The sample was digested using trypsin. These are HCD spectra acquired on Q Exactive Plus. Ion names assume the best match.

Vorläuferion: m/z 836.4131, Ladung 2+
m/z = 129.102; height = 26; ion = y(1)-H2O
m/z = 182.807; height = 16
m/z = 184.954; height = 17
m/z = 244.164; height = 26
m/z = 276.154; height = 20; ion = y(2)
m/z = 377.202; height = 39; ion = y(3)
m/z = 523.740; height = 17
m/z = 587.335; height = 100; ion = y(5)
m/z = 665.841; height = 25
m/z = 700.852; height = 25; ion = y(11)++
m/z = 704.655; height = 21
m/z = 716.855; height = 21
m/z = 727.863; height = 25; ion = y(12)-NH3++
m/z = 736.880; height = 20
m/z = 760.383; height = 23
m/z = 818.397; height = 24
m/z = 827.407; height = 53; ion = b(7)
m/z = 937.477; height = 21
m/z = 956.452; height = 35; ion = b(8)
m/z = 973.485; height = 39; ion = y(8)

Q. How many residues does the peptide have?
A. Its length is 14 residues.

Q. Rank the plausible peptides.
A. EAAANK(gg)QEEPITEK
Estimated confidence: 99%

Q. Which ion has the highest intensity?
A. It is y(5) at m/z 587.335: the last 5 residues (PITEK), charge 1+.

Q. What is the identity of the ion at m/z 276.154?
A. The identity of the m/z 276.154 peak is y(2): the last 2 residues (EK), charge 1+.